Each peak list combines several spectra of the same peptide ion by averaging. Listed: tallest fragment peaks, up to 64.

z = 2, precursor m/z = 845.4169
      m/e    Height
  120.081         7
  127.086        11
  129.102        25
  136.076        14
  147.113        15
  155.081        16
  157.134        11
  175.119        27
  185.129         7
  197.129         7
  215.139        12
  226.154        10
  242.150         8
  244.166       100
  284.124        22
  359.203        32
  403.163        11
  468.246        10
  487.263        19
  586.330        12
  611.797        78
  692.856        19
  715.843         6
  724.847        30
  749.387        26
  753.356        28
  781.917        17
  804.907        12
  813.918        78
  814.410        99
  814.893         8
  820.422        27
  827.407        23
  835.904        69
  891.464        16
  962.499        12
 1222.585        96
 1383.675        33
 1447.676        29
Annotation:
m/z 175.119: y1 +R
m/z 359.203: y3 +PS
m/z 487.263: y4 +Q
m/z 586.330: y5 +V
m/z 749.387: y6 +Y
m/z 820.422: y7 +A
m/z 891.464: y8 +A
m/z 962.499: y9 +A
m/z 1222.585: y11 +PM(+31.99)
m/z 611.797: y11++
m/z 724.847: y13++ +PE
m/z 753.356: y14++ +G
m/z 185.129: b2 +AL
m/z 242.150: b3 +G
m/z 468.246: b5 +PE
m/z 715.843: y13-H2O++
m/z 157.134: a2
m/z 127.086: internal-GP-CO
m/z 155.081: internal-GP
m/z 284.124: internal-GPE
m/z 403.163: internal-PM(+31.99)AA
m/z 136.076: imm Y
Likeliest peptide: ALGPEPM(+31.99)AAAYVQPSR
P(correct): 99%
Other contenders: none
Mods: dioxidation on M7 | Molecular formula: C73H116N20O24S | Monoisotopic mass: 1688.8192 Da | Matched intensity: 48% | Backbone bonds with an ion: 11 of 15

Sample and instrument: Taxonomy: Escherichia coli. Spectra were acquired by HCD fragmentation.